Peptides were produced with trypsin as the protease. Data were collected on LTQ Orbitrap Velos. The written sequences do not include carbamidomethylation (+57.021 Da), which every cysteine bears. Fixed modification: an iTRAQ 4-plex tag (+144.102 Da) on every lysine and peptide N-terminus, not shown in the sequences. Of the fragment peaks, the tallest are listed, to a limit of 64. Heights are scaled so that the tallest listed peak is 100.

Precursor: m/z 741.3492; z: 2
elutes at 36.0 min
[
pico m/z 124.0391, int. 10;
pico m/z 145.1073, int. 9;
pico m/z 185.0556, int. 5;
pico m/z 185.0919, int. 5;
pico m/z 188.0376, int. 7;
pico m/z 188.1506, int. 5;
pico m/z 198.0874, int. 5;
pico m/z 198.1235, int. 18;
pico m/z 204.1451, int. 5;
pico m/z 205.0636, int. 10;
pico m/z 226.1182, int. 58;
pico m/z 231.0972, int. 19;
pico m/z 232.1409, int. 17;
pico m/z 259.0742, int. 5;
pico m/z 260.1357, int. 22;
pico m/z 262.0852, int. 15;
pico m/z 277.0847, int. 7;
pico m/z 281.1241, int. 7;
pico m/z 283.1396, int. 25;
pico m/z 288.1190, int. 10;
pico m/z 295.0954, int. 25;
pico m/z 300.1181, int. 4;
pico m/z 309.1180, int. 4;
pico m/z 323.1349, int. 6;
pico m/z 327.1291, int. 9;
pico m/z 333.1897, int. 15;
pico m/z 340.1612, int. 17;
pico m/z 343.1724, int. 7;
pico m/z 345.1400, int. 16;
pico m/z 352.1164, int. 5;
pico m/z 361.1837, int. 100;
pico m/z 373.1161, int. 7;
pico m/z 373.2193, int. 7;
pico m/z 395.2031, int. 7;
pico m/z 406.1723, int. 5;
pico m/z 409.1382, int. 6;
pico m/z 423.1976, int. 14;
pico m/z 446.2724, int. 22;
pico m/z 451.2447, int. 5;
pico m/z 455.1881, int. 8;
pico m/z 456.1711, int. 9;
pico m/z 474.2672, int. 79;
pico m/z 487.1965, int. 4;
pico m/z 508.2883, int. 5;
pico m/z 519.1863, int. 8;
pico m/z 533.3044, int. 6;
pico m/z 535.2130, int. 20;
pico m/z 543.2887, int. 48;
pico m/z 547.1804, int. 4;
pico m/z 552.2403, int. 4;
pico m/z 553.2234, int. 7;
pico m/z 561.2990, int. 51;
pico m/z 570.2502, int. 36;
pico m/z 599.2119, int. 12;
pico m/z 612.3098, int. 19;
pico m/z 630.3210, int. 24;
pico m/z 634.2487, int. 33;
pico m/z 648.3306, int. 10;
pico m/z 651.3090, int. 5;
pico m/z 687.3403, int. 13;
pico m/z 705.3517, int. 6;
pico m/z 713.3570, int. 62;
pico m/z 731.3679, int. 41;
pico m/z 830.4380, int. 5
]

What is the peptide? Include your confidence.
SEISSTVPQGGM[+15.9949]E [confident, 99%]

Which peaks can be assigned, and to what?
361.1837 [b2]; 474.2672 [b3]; 226.1182 [int PQ]; 561.2990 [b4]; 543.2887 [b4-H2O]; 731.3679 [b6-H2O]; 570.2502 [y6-CH4SO]; 634.2487 [y6]; 295.0954 [y2]; 283.1396 [int PQG]; 630.3210 [b5-H2O]; 446.2724 [a3]; 231.0972 [y2-CH4SO]; 198.1235 [int PQ-CO]; 232.1409 [b1]; 340.1612 [int PQGG]; 345.1400 [y4-CH4SO]; 262.0852 [int GGM[+15.9949]]; 333.1897 [a2]; 648.3306 [b5]; 288.1190 [y3-CH4SO]; 205.0636 [int GM[+15.9949]]; 145.1073 [intact tag]; 519.1863 [y5-H2O]; 277.0847 [y2-H2O]; 343.1724 [b2-H2O]; 409.1382 [y4]; 533.3044 [a4]; 830.4380 [b7-H2O]; 352.1164 [y3]; 204.1451 [a1]; 487.1965 [int PQGGM[+15.9949]]

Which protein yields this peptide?
Pre-rRNA-processing protein TSR1 homolog (TSR1, Q2NL82), residues 792 to 804.

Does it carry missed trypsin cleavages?
No missed cleavages.

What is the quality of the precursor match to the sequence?
Taking 741.3491 as the calculated m/z, the error equals +0.1 ppm.

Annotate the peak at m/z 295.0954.
Peak m/z 295.0954 -> y2: the last 2 residues (ME), charge 1+.